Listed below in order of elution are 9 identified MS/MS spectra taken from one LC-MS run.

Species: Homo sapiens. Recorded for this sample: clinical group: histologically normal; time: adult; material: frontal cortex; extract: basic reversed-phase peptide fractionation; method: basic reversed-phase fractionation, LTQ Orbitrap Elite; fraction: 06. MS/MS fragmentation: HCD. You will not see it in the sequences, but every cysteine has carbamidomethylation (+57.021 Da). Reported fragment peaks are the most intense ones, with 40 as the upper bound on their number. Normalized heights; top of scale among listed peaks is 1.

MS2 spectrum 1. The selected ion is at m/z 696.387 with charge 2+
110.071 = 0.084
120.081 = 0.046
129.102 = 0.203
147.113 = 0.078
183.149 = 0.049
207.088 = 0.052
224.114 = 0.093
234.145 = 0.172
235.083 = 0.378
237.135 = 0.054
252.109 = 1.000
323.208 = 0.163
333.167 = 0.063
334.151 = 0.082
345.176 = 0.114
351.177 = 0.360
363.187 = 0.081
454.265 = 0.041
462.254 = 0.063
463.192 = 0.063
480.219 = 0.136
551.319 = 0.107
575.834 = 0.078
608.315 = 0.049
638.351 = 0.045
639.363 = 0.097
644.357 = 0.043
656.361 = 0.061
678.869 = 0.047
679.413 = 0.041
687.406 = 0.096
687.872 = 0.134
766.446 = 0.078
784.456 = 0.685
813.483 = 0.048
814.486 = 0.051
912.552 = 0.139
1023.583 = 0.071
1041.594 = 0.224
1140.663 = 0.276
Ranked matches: {"NHVEKPPKVESK": 0.99}
Intensity explained: 91%
Bond coverage: 10 of 11
Protein: Microtubule-associated protein 1B (MAP1B, P46821)
Fragment ions: y_1 147.113, y_2 234.145, y_3 363.187, y_4 462.254, y_6 687.406, y_7 784.456, y_8 912.552, y_9 1041.594, y_10 1140.663, y_11^2+ 639.363, b_2 252.109, b_3 351.177, b_4 480.219, b_5 608.315, y_1-18 129.102, y_3-18 345.176, y_7-18 766.446, y_9-18 1023.583, b_2-17 235.083, b_3-18 333.167, b_3-17 334.151, b_4-17 463.192, a_2 224.114, prec-17^2+ 687.872, int. HV 237.135, int. KPP 323.208, int. VEKP 454.265, int. PPKVE 551.319, int. PPKVES 638.351, H immonium 110.071

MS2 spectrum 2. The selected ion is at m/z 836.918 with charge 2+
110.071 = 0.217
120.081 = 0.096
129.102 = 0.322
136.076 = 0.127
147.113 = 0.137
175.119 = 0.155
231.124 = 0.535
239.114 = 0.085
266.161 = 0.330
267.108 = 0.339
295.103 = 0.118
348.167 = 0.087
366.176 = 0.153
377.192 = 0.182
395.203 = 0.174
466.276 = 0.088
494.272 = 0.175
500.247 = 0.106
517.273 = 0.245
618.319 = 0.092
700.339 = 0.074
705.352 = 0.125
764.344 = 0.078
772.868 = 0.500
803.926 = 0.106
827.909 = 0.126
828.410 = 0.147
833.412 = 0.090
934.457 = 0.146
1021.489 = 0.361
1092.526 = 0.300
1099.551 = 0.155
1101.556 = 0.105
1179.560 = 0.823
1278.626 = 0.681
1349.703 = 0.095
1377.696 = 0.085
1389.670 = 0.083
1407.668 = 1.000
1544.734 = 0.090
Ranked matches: {"KHEVSASTQSTPASSR": 0.99}
Intensity explained: 77%
Bond coverage: 12 of 15
Protein: Spectrin beta chain, non-erythrocytic 1 (SPTBN1, Q01082)
Fragment ions: y_1 175.119, y_5 517.273, y_6 618.319, y_7 705.352, y_8 833.412, y_9 934.457, y_10 1021.489, y_11 1092.526, y_12 1179.560, y_13 1278.626, y_14 1407.668, y_15 1544.734, y_15^2+ 772.868, b_2 266.161, b_3 395.203, b_4 494.272, y_5-17 500.247, y_14-18 1389.670, b_3-18 377.192, a_4 466.276, prec-18^2+ 827.909, prec-17^2+ 828.410, int. HE-28 239.114, int. HE 267.108, int. HEV-18 348.167, int. HEV 366.176, H immonium 110.071

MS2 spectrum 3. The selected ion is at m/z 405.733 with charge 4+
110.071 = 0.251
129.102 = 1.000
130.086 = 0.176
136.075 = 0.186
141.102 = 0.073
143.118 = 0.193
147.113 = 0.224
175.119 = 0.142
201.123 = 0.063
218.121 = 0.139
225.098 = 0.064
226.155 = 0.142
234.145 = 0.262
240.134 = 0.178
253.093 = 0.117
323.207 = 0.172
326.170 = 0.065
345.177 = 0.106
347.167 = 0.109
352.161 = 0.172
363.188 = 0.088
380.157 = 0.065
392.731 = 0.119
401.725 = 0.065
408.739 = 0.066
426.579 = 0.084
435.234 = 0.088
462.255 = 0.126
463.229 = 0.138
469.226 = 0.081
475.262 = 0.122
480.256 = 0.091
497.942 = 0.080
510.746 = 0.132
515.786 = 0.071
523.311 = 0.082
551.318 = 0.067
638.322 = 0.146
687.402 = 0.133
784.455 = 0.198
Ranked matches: {"KVN[Deamidated]HVEKPPKVESK": 0.99}
Intensity explained: 62%
Bond coverage: 10 of 13
Protein: Microtubule-associated protein 1B (MAP1B, P46821)
Fragment ions: y_1 147.113, y_2 234.145, y_3 363.188, y_4 462.255, y_6 687.402, y_7 784.455, y_7^2+ 392.731, y_11^3+ 426.579, y_13^3+ 497.942, b_4 480.256, b_9^2+ 515.786, y_1-18 129.102, y_1-17 130.086, y_3-18 345.177, b_3-17 326.170, b_4-17 463.229, int. KPP 323.207, int. VN[Deamidated]H 352.161, int. PPKVE 551.318, H immonium 110.071

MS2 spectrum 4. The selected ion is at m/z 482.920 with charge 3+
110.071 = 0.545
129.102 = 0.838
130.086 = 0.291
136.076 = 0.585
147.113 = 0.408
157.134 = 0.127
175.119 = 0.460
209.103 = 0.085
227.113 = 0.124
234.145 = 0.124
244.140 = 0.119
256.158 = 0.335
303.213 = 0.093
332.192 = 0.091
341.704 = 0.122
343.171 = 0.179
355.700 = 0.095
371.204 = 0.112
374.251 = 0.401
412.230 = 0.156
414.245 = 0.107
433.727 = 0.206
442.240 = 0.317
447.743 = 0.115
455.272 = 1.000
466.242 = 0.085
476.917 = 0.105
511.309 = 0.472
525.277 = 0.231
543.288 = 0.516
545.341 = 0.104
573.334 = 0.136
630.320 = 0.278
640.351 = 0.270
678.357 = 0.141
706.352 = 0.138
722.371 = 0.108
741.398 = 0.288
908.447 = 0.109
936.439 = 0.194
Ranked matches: {"RDAVTYTEHAKR": 0.99}
Intensity explained: 58%
Bond coverage: 9 of 11
Protein: Histone H4 (H4C1, P62805)
Fragment ions: y_1 175.119, y_2 303.213, y_3 374.251, y_4 511.309, y_4^2+ 256.158, y_5 640.351, y_6 741.398, y_6^2+ 371.204, b_3 343.171, b_4 442.240, b_5 543.288, b_6 706.352, b_8 936.439, b_5-18 525.277, a_2 244.140, a_4 414.245, a_6 678.357, a_8 908.447, prec-18^3+ 476.917, int. HA 209.103, int. EHAK 466.242, H immonium 110.071, Y immonium 136.076

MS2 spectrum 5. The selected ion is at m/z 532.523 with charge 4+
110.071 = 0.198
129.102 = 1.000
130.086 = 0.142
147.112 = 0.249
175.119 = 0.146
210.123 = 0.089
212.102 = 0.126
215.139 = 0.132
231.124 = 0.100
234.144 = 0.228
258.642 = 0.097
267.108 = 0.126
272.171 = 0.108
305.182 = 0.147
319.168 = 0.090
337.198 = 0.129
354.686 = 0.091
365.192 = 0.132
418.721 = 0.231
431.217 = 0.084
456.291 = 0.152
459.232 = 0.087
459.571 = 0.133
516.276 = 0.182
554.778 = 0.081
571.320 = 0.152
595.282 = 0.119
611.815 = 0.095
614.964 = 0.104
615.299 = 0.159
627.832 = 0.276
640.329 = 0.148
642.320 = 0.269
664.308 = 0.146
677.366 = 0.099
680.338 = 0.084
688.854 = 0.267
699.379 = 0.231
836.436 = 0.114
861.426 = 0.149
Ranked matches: {"[Carbamyl]-IKHEEAPGHRPTTNPNASK": 0.99}
Intensity explained: 52%
Bond coverage: 9 of 18
Protein: Cysteine and glycine-rich protein 1 (CSRP1, P21291)
Fragment ions: y_1 147.112, y_2 234.144, y_3 305.182, y_5 516.276, y_5^2+ 258.642, y_11^2+ 611.815, y_12^2+ 640.329, y_13^2+ 688.854, y_13^3+ 459.571, y_17^3+ 614.964, b_5 680.338, y_1-17 130.086, a_1 129.102, int. NP 212.102, int. HE 267.108, H immonium 110.071, y_17^3+ 13C 615.299

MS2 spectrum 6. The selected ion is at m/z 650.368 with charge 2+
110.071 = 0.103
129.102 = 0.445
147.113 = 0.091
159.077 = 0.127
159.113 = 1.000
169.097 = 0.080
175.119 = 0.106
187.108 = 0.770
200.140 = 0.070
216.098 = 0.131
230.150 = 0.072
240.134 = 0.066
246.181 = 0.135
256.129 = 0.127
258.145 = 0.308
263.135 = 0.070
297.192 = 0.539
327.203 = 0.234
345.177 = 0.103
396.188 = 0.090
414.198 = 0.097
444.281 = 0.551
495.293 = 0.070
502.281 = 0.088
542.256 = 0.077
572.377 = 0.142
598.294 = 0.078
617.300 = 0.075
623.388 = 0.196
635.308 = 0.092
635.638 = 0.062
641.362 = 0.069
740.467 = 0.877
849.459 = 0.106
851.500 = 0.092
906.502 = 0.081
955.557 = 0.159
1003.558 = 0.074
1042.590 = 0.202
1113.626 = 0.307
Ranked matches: {"SVASSQPAKPTKV": 0.99}
Intensity explained: 79%
Bond coverage: 7 of 12
Protein: Tight junction protein 1 (TJP1, Q07157)
Fragment ions: y_2 246.181, y_4 444.281, y_5 572.377, y_7 740.467, y_9 955.557, y_10 1042.590, y_11 1113.626, b_2 187.108, b_3 258.145, b_4 345.177, y_8-17 851.500, b_2-18 169.097, b_3-18 240.134, b_5-18 414.198, b_6-18 542.256, a_2 159.113, a_3 230.150, prec-18^2+ 641.362, int. AS 159.077, int. AK 200.140, int. SQ 216.098, int. PAK 297.192, int. KPT 327.203, int. PAKPT 495.293, int. PAKPTK 623.388

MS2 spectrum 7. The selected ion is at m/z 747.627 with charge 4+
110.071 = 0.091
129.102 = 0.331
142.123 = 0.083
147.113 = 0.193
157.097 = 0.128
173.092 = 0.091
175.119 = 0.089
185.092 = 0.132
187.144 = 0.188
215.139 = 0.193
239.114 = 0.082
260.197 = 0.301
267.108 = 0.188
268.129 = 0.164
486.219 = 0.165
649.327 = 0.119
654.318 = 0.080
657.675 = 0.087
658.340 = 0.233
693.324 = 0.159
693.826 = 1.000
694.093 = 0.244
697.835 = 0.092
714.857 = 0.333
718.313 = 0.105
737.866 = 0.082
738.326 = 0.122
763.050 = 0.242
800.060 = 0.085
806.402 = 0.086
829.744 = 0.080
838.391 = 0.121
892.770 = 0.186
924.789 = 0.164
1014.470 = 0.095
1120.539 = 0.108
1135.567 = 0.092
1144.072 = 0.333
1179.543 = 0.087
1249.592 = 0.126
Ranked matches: {"LTPSTAEPSDQKEKESEKQSKPGEDLK picked at isotope +1": 0.90}
Intensity explained: 38%
Bond coverage: 7 of 26
Protein: Microtubule-associated protein 2 (MAP2, P11137)
Fragment ions: y_1 147.113, y_2 260.197, y_6 658.340, y_13^2+ 737.866, y_20^2+ 1144.072, y_20^3+ 763.050, y_22^3+ 829.744, y_25^3+ 924.789, b_2 215.139, y_1-18 129.102, y_20-17^2+ 1135.567, a_2 187.144, int. PSTAE 486.219

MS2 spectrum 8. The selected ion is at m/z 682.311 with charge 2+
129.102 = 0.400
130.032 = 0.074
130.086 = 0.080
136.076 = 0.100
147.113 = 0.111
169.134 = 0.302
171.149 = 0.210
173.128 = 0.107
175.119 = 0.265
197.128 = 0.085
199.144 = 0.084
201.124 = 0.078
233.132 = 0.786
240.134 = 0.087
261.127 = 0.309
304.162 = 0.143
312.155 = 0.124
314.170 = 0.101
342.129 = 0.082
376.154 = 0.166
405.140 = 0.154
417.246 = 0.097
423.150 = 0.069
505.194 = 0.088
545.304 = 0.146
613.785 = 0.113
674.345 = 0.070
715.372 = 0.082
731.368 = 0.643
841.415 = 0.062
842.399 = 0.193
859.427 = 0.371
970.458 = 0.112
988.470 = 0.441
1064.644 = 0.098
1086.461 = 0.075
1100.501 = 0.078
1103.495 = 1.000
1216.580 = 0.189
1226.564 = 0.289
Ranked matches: {"M[Oxidation]LDEQGEQLER": 0.99}
Intensity explained: 67%
Bond coverage: 10 of 10
Protein: Synaptosomal-associated protein 25 (SNAP25, P60880)
Fragment ions: y_1 175.119, y_2 304.162, y_3 417.246, y_4 545.304, y_5 674.345, y_6 731.368, y_7 859.427, y_8 988.470, y_9 1103.495, y_10 1216.580, b_2 261.127, b_3 376.154, b_4 505.194, y_7-18 841.415, y_7-17 842.399, y_8-18 970.458, y_9-17 1086.461, b_2-64 197.128, b_3-64 312.155, a_2 233.132

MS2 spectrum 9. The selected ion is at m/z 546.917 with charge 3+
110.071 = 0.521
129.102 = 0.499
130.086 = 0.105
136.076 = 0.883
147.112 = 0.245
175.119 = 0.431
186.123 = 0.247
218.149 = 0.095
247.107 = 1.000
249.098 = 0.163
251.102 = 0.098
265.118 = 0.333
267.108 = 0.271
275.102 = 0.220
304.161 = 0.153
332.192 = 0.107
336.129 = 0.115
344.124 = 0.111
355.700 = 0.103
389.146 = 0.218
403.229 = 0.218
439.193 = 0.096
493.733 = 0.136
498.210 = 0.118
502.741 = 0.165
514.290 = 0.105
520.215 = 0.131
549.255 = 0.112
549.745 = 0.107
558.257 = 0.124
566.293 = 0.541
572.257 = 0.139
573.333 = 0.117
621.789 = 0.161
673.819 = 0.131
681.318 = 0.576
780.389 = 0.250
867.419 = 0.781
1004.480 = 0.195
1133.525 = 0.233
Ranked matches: {"EYNVEHSVDYVER": 0.99}
Intensity explained: 64%
Bond coverage: 10 of 12
Protein: Syntaxin-1B (STX1B, P61266)
Fragment ions: y_1 175.119, y_2 304.161, y_3 403.229, y_4 566.293, y_5 681.318, y_6 780.389, y_7 867.419, y_8 1004.480, y_8^2+ 502.741, y_9 1133.525, y_11^2+ 673.819, y_8-18^2+ 493.733, y_9-18^2+ 558.257, b_2-18 275.102, b_3-18 389.146, a_2 265.118, int. EH-18 249.098, int. EH 267.108, int. HSVD 439.193, H immonium 110.071, Y immonium 136.076